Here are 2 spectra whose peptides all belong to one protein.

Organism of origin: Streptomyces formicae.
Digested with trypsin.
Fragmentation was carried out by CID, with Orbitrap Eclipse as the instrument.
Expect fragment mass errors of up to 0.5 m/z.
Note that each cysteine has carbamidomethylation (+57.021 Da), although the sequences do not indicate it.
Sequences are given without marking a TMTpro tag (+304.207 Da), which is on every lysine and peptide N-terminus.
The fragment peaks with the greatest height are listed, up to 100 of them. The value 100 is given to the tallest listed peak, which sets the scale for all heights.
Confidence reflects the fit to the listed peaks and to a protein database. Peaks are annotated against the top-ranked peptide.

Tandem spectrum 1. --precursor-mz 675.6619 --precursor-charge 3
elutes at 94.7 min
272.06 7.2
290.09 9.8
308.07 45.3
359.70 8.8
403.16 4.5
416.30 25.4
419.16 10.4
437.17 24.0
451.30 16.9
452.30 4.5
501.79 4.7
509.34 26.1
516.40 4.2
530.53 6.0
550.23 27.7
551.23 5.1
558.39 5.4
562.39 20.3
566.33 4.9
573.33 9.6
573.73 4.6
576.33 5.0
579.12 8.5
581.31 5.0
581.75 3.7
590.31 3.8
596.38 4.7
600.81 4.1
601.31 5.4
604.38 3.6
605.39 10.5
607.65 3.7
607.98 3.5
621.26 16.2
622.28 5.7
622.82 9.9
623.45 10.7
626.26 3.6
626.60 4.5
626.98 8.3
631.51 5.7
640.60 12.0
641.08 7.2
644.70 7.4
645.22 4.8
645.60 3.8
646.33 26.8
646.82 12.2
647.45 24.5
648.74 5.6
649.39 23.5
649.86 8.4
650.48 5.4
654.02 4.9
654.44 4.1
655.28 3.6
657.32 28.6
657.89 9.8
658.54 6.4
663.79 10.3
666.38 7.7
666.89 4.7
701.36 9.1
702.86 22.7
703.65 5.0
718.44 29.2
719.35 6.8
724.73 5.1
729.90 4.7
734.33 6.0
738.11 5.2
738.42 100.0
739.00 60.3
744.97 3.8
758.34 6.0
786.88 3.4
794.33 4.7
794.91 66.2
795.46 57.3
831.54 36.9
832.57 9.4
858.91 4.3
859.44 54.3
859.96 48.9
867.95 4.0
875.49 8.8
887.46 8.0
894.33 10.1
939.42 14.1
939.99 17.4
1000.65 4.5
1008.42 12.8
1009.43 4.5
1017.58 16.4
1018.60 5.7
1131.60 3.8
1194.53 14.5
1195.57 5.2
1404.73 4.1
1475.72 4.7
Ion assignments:
308.07 y(2)+
437.17 y(3)+
550.23 y(4)+
621.26 y(5)+
734.33 y(6)+
894.33 y(7)+
1008.42 y(8)+
1194.53 y(9)+
605.39 b(3)+
718.44 b(4)+
359.70 b(4)++
831.54 b(5)+
416.30 b(5)++
1017.58 b(6)+
509.34 b(6)++
1131.60 b(7)+
566.33 b(7)++
646.33 b(8)++
1404.73 b(9)+
702.86 b(9)++
1475.72 b(10)+
738.42 b(10)++
794.91 b(11)++
859.44 b(12)++
939.42 b(13)++
290.09 y(2)-H2O+
419.16 y(3)-H2O+
701.36 b(4)-NH3+
1000.65 b(6)-NH3+
551.23 y(4)+ M+1
622.28 y(5)+ M+1
719.35 b(4)+ M+1
832.57 b(5)+ M+1
1009.43 y(8)+ M+1
1018.60 b(6)+ M+1
1195.57 y(9)+ M+1
Likeliest peptide: GDQILWNCLALECE
Chance of being right: 0.99

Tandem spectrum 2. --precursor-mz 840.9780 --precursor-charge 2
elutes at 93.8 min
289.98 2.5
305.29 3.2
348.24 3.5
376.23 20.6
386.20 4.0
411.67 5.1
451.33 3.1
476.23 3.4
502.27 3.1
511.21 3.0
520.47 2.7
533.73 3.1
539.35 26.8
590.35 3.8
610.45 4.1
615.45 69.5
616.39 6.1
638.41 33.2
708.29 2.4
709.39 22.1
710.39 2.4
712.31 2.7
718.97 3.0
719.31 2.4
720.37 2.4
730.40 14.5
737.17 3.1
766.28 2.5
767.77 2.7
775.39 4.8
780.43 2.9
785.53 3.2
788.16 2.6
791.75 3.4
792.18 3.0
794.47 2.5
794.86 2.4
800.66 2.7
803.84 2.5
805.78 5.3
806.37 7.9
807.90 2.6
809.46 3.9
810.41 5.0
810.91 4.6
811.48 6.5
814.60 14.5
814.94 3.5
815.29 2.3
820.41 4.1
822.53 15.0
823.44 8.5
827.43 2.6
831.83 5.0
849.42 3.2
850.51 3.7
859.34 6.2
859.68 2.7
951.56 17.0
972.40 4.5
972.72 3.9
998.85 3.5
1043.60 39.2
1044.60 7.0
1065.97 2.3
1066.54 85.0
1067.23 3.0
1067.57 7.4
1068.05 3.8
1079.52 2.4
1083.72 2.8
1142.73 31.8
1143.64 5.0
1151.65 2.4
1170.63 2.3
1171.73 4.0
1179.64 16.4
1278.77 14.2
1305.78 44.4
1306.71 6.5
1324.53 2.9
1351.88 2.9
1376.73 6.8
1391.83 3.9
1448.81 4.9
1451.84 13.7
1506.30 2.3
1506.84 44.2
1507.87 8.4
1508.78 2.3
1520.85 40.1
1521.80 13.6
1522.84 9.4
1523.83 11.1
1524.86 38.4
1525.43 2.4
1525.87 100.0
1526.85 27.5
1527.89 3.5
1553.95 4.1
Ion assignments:
502.27 y(4)+
615.45 y(5)+
730.40 y(6)+
1043.60 y(9)+
1142.73 y(10)+
1305.78 y(11)+
376.23 b(1)+
539.35 b(2)+
638.41 b(3)+
709.39 b(4)+
822.53 b(5)+
951.56 b(6)+
1066.54 b(7)+
1179.64 b(8)+
1278.77 b(9)+
1391.83 b(10)+
1506.84 b(11)+
386.20 y(3)-NH3+
348.24 a(1)+
610.45 a(3)+
794.47 a(5)+
1151.65 a(8)+
616.39 y(5)+ M+1
710.39 b(4)+ M+1
823.44 b(5)+ M+1
1044.60 y(9)+ M+1
1143.64 y(10)+ M+1
1306.71 y(11)+ M+1
1507.87 b(11)+ M+1
Likeliest peptide: AYVAIEDIVIDR
Chance of being right: 0.99

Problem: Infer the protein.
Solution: Uncharacterized protein (KY5_6404c, A0A291QIL1).

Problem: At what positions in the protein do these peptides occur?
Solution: GDQILWNCLALECE (62-75), AYVAIEDIVIDR (76-87).

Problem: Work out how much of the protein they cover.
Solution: Coverage 18% (26/142 residues).